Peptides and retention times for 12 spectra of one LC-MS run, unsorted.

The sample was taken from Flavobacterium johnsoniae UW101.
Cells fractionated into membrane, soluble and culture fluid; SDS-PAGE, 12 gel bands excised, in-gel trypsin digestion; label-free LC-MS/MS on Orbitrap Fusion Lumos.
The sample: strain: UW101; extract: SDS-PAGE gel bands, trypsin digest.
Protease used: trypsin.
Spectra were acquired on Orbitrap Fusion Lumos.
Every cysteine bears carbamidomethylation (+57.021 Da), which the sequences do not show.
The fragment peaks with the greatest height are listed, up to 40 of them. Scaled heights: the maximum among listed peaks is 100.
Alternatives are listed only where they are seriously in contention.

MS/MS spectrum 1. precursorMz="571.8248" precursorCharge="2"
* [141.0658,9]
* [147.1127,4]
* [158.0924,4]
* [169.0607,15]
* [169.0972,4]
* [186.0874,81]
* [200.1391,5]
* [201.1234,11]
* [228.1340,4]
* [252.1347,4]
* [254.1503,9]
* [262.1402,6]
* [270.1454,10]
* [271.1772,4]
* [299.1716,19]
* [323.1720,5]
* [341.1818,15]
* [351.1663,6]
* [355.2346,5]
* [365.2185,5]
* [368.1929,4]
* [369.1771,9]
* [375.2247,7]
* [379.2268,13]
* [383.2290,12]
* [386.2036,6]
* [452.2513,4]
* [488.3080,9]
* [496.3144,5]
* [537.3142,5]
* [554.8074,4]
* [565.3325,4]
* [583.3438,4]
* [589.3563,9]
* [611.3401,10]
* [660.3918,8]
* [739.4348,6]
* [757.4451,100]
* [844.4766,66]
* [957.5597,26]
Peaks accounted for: y1 +K 147.1127, y2 +D 262.1402, y3 +L 375.2247, y7 844.4766, y8 +L 957.5597, b2 +NA 186.0874, b3 +L 299.1716, b2-NH3 169.0607, a2 158.0924, a3 271.1772
Call: NALVIEQLDK (firm)
Retention time: 34.1 min

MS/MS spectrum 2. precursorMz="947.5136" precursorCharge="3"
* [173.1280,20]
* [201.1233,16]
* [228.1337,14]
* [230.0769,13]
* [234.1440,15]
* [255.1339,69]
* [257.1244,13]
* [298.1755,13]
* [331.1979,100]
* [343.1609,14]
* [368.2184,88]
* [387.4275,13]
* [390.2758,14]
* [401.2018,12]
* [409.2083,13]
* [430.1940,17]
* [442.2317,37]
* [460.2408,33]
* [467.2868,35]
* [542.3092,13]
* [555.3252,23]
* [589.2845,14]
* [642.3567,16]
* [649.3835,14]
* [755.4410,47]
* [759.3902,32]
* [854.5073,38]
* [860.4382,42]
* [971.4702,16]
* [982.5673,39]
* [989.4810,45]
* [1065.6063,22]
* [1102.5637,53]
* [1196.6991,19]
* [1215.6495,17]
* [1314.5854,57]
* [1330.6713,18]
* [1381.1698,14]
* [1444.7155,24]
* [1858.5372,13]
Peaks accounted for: y2 +SK 234.1440, y3 +P 331.1979, y4 +E 460.2408, y5 +E 589.2845, y7 +GI 759.3902, y8 +T 860.4382, y9 +E 989.4810, y10 +I 1102.5637, y11 +I 1215.6495, y12 +D 1330.6713, y13 +N 1444.7155, b5 555.3252, b6 +S 642.3567, b7 +I 755.4410, b8 +V 854.5073, b9 +Q 982.5673, b10^2 +T 542.3092, b11 +L 1196.6991, b12^2 +T 649.3835, y4-H2O 442.2317, y9-H2O 971.4702, b10-H2O 1065.6063, internal-IS-CO 173.1280, internal-IS 201.1233, internal-VQ 228.1337, internal-ND 230.0769, internal-QQ 257.1244, internal-NDI 343.1609, internal-IETG 401.2018, internal-TVND 430.1940
Call: KQQGISIVQTLTVNDIIETGIEEPSK (firm)
Retention time: 43.5 min

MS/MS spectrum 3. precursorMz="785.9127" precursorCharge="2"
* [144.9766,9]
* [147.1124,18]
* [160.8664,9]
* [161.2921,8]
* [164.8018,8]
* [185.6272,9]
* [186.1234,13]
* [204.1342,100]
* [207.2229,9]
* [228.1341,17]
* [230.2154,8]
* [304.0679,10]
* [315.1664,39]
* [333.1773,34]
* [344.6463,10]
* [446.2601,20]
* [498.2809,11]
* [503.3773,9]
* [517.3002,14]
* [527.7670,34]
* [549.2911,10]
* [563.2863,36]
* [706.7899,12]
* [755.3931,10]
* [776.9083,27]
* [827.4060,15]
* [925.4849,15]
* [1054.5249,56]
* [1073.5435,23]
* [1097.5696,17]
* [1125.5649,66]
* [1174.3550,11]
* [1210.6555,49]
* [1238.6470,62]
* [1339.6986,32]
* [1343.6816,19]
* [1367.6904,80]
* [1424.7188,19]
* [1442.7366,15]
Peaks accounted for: y1 +K 147.1124, y2 +G 204.1342, y3 +E 333.1773, y4 +L 446.2601, y5 +A 517.3002, y10 1073.5435, y12 +NR 1343.6816, b2 +VQ 228.1341, b4 +NR 498.2809, b8 925.4849, b9 +E 1054.5249, b9^2 527.7670, b10 +A 1125.5649, b10^2 563.2863, b11 +L 1238.6470, b12 +E 1367.6904, b13 +G 1424.7188, y2-H2O 186.1234, y3-H2O 315.1664, a10 1097.5696, a11 1210.6555, a12 1339.6986, parent-H2O^2 776.9083
Call: VQNRPTTQEALEGK (firm)
Retention time: 20.5 min

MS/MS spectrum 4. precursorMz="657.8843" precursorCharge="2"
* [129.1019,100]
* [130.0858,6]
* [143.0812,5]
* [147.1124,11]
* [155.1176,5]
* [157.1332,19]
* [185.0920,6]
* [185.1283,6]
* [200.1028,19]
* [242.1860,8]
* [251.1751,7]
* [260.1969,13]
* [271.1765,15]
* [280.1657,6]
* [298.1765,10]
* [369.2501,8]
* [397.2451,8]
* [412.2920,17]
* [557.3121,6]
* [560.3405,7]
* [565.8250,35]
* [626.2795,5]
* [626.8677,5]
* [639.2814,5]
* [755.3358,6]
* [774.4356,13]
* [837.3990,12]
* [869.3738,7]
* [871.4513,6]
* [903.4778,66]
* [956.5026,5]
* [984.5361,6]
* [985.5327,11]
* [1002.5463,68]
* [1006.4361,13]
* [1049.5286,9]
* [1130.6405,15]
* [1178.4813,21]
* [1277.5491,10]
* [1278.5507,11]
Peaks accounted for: y1 +K 147.1124, y2 +L 260.1969, y5 +NSV 560.3405, y7 +DV 774.4356, y8 +E 903.4778, y9 +V 1002.5463, y10 +K 1130.6405, y10^2 565.8250, b2 +AL 185.1283, b4 +KV 412.2920, b9 956.5026, y1-H2O 129.1019, y1-NH3 130.0858, y2-H2O 242.1860, y9-H2O 984.5361, y10-NH3^2 557.3121, a2 157.1332
Call: ALKVEDVNSVLK (firm)
Likely also present: AAGVPSIVVGDHNYGEGSSR [z=3] - b2 143.0812, b3 200.1028, y7 755.3358, y8 869.3738, y9 1006.4361, y11 1178.4813, y12 1277.5491
Retention time: 29.6 min

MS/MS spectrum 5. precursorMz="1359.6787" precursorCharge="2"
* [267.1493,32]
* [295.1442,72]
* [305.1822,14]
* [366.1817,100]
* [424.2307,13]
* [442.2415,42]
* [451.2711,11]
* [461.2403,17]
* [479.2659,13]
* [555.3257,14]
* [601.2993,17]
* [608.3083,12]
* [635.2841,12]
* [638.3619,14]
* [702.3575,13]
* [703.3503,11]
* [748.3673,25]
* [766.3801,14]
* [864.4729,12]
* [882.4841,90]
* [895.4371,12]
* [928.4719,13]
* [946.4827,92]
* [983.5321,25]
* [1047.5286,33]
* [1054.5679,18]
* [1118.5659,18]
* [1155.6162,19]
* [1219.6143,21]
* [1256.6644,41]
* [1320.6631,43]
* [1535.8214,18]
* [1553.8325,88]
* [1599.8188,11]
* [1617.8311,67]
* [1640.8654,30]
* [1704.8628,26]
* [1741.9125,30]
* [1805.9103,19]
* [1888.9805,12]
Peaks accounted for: y3 +TGK 305.1822, y4 +H 442.2415, y5 +I 555.3257, y6 +M[Oxidation] 702.3575, y8 +PF 946.4827, y9 +T 1047.5286, y10 +A 1118.5659, y11 +T 1219.6143, y12 +T 1320.6631, y15 +PTV 1617.8311, y16 +S 1704.8628, y17 +T 1805.9103, b2 +FF 295.1442, b3 +A 366.1817, b4 +L 479.2659, b5 +E 608.3083, b7 +GT 766.3801, y4-H2O 424.2307, y6-CH4SO 638.3619, y8-CH4SO 882.4841, y8-H2O 928.4719, y9-CH4SO 983.5321, y10-CH4SO 1054.5679, y11-CH4SO 1155.6162, y12-CH4SO 1256.6644, y15-CH4SO 1553.8325, y15-H2O 1599.8188, y16-CH4SO 1640.8654, y17-CH4SO 1741.9125, y18-CH4SO 1888.9805, b7-H2O 748.3673, b8-H2O 895.4371, a2 267.1493, a4 451.2711, internal-FALE 461.2403
Call: FFALEGTFTSPTVTTATPFM[Oxidation]IHTGK (firm)
Retention time: 43.1 min

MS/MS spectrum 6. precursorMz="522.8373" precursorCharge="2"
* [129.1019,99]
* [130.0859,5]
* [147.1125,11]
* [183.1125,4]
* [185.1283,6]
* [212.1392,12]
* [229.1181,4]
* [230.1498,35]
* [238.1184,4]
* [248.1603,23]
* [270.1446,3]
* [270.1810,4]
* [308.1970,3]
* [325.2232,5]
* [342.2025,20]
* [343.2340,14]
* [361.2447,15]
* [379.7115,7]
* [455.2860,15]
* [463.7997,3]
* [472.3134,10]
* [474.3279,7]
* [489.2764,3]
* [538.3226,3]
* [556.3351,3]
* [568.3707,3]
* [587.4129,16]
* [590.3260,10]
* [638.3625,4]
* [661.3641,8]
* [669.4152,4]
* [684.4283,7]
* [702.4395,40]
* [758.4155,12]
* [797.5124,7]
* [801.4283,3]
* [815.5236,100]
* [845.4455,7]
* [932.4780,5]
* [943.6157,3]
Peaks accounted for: y1 +K 147.1125, y2 +T 248.1603, y3 +L 361.2447, y4 +L 474.3279, y5 +L 587.4129, y6 +D 702.4395, y7 +I 815.5236, y8 +K 943.6157, y8^2 472.3134, b2 +TK 230.1498, b3 +I 343.2340, b6 +DLL 684.4283, b7 +L 797.5124, y1-H2O 129.1019, y1-NH3 130.0859, y8-NH3^2 463.7997, b2-H2O 212.1392, b3-H2O 325.2232, internal-ID 229.1181, internal-IDL 342.2025, internal-IDLL 455.2860
Call: TKIDLLLTK (firm)
Likely also present: LSSPATLNSR [z=2] - y4 489.2764, y5 590.3260, y6 661.3641, y7 758.4155, y8 845.4455, y9 932.4780
Retention time: 29.8 min

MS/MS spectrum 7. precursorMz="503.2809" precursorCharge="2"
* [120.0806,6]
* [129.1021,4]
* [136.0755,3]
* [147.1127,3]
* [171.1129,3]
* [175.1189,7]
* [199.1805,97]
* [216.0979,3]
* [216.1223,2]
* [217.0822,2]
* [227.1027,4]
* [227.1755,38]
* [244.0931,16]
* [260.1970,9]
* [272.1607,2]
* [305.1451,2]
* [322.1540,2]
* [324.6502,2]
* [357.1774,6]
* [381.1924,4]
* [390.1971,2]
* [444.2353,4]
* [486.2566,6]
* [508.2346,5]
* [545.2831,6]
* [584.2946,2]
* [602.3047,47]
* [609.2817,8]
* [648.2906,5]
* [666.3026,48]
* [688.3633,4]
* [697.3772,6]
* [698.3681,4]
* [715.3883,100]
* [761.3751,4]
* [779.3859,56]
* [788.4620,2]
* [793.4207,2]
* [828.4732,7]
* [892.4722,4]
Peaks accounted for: y1 +R 175.1189, y2 +M[Oxidation] 322.1540, y3 +W 508.2346, y4 +T 609.2817, y4^2 305.1451, y5 +G 666.3026, y6 +I 779.3859, y6^2 390.1971, y7 +I 892.4722, b2 +LI 227.1755, y3-CH4SO 444.2353, y4-CH4SO 545.2831, y5-CH4SO 602.3047, y5-H2O 648.2906, y5-H2O^2 324.6502, y6-CH4SO 715.3883, y6-H2O 761.3751, y6-H2O^2 381.1924, y7-CH4SO 828.4732, a2 199.1805, internal-IG 171.1129, internal-IGT 272.1607
Call: LIIGTWM[Oxidation]R (firm)
Retention time: 33.8 min

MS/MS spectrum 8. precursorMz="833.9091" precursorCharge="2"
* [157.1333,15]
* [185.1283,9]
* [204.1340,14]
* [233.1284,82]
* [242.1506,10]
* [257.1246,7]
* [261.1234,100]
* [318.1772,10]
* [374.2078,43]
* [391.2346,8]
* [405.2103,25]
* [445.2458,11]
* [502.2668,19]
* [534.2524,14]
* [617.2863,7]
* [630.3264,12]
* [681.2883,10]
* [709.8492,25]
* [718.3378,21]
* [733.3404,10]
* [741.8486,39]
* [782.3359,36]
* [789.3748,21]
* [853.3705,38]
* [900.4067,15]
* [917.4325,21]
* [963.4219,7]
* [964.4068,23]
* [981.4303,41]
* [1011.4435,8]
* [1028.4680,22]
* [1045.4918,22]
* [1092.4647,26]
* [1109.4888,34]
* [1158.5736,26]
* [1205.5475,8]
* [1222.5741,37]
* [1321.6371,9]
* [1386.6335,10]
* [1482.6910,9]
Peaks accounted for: y2 +GK 204.1340, y3 +N 318.1772, y4 +S 405.2103, y5 +E 534.2524, y6 +M[Oxidation] 681.2883, y7 +T 782.3359, y8 +A 853.3705, y9 +Q 981.4303, y10 +Q 1109.4888, y11 +L 1222.5741, y13 +PY 1482.6910, y13^2 741.8486, b2 +LA 185.1283, b4 +PY 445.2458, y6-CH4SO 617.2863, y7-CH4SO 718.3378, y8-CH4SO 789.3748, y9-CH4SO 917.4325, y9-H2O 963.4219, y9-NH3 964.4068, y10-CH4SO 1045.4918, y10-NH3 1092.4647, y11-CH4SO 1158.5736, y11-NH3 1205.5475, y12-CH4SO 1321.6371, y13-CH4SO^2 709.8492, y13-NH3^2 733.3404, a2 157.1333, internal-PY-CO 233.1284, internal-LQ 242.1506, internal-QQ 257.1246, internal-PY 261.1234, internal-PYL 374.2078, internal-PYLQ 502.2668, internal-PYLQQ 630.3264
Call: LAPYLQQATM[Oxidation]ESNGK (firm)
Retention time: 28.3 min

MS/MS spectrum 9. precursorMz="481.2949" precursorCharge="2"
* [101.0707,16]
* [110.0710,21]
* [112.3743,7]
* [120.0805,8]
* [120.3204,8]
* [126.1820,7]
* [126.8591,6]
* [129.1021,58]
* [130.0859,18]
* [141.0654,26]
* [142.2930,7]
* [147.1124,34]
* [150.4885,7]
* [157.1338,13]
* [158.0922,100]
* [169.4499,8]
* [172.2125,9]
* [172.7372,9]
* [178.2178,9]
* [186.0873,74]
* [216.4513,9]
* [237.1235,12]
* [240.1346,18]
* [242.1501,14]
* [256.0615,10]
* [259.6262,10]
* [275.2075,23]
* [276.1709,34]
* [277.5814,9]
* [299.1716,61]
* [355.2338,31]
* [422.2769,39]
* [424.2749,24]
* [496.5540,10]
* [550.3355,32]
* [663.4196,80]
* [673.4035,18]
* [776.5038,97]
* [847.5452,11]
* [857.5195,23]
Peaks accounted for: y1 +K 147.1124, y2 +K 275.2075, y3 +F 422.2769, y4 +Q 550.3355, y5 +L 663.4196, y6 +L 776.5038, y7 +A 847.5452, y7^2 424.2749, b2 +NA 186.0873, b3 +L 299.1716, y1-H2O 129.1021, y1-NH3 130.0859, a2 158.0922, internal-LQ 242.1501, internal-FK 276.1709, internal-LLQ 355.2338, Imm-Q 101.0707, Imm-F 120.0805
Call: NALLQFKK (firm)
Retention time: 24.5 min

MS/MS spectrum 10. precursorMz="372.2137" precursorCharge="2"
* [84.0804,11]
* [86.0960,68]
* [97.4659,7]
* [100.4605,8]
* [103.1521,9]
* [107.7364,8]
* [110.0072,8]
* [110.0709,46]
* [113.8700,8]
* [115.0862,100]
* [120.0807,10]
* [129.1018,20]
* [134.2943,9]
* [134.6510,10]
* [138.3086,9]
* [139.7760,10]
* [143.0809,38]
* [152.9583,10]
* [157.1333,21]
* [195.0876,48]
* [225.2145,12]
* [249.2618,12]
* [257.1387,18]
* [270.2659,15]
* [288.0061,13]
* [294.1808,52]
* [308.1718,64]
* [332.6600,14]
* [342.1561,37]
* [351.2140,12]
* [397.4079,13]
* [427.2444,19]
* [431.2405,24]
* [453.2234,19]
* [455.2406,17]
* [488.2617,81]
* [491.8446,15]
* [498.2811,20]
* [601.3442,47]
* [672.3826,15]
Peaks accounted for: y2 +FK 294.1808, y3 +H 431.2405, y4 +G 488.2617, y5 +L 601.3442, y6 +A 672.3826, b2 +AA 143.0809, y1-H2O 129.1018, a2 115.0862, internal-GH 195.0876, internal-LGH 308.1718, internal-GHF 342.1561, internal-LGHF 455.2406, Imm-K-NH3 84.0804, Imm-L/I 86.0960, Imm-H 110.0709, Imm-F 120.0807
Call: AALGHFK (firm)
Retention time: 20.2 min

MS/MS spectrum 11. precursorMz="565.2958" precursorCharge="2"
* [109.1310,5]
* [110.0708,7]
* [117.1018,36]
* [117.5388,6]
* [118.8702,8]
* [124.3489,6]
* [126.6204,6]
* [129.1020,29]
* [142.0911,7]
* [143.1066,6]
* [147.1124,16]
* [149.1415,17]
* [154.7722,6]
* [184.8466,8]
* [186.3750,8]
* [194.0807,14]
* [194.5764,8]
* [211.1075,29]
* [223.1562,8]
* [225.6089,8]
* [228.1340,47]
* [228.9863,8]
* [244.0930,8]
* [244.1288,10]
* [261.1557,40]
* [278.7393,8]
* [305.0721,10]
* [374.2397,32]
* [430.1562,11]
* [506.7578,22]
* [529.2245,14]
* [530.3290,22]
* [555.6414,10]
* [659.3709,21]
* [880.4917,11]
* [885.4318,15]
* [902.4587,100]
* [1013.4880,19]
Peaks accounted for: y1 +K 147.1124, y2 +N 261.1557, y3 +I 374.2397, y5 +GV 530.3290, y6 +E 659.3709, y8 +NE 902.4587, b2 +VQ 228.1340, y1-H2O 129.1020, y2-NH3 244.1288, y8-NH3 885.4318, y9-NH3 1013.4880, y9-H2O^2 506.7578, b2-NH3 211.1075, internal-NE 244.0930, internal-NEEG 430.1562
Call: VQNEEGVINK (firm)
Retention time: 20.7 min

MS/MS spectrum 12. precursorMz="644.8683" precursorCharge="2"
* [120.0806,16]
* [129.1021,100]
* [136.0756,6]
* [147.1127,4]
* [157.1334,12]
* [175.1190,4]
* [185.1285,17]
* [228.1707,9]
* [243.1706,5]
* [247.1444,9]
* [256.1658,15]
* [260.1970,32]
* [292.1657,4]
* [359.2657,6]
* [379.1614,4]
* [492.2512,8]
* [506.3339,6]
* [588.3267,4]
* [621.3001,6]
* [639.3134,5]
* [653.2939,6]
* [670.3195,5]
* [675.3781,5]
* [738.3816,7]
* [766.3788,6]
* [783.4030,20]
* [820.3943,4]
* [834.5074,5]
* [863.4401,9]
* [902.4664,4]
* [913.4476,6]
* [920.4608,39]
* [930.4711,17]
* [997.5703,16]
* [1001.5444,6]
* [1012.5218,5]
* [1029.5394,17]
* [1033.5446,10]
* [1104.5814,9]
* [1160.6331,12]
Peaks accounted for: y2 +KI 260.1970, y3 +V 359.2657, y4 +F 506.3339, y7 +TNI 834.5074, y8 +Y 997.5703, y9 +Y 1160.6331, b2 +KY 292.1657, b5 +YTN 670.3195, b6 +I 783.4030, b7 +F 930.4711, b8 +V 1029.5394, y2-NH3 243.1706, b5-NH3 653.2939, b6-NH3 766.3788, b7-NH3 913.4476, b8-NH3 1012.5218, a8 1001.5444, internal-YTN 379.1614, Imm-F 120.0806, Imm-Y 136.0756
Call: KYYTNIFVKI (firm)
Likely also present: ALALGGMNATLTR [z=2] - y1 175.1190, b2 185.1285, b3 256.1658, y6 675.3781, y8 863.4401, y9 920.4608, y10 1033.5446, y11 1104.5814
Retention time: 34.4 min